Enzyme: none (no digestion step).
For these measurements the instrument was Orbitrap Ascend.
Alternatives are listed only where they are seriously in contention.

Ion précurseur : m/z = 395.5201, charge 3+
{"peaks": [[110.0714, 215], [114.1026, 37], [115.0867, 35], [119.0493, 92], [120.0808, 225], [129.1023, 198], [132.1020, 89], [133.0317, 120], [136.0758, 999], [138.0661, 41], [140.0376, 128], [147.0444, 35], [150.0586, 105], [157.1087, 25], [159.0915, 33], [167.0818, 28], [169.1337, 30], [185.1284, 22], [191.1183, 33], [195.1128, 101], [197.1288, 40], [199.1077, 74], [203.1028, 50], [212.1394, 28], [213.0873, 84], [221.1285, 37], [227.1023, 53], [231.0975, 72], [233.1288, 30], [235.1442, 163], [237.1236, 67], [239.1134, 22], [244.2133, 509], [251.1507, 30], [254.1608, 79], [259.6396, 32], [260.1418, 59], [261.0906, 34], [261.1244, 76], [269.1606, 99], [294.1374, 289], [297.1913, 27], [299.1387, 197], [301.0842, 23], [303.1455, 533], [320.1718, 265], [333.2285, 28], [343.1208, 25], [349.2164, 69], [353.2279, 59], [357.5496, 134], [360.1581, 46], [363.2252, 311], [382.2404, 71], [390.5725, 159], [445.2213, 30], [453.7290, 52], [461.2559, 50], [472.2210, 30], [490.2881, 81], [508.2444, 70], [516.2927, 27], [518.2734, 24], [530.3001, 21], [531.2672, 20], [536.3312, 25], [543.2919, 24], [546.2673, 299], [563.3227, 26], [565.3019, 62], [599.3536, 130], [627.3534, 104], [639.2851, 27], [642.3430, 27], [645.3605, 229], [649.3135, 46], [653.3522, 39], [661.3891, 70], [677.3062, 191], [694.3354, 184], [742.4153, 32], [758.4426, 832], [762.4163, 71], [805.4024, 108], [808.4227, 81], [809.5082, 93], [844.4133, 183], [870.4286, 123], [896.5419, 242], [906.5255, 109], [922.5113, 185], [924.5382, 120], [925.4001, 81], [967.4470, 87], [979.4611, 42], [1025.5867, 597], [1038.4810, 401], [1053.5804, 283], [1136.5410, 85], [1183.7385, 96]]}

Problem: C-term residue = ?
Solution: That is methionine (M).

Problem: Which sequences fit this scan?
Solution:
#1 YRPEMKTEM | 0.99

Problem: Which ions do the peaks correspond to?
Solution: 136.0758 (Y immonium), 150.0586 (y1), 261.0906 (y2-H2O), 303.1455 (b2-NH3), 320.1718 (b2), 453.7290 (b7++), 508.2444 (y4), 518.2734 (a4), 546.2673 (b4), 639.2851 (y5), 649.3135 (a5), 677.3062 (b5), 805.4024 (b6)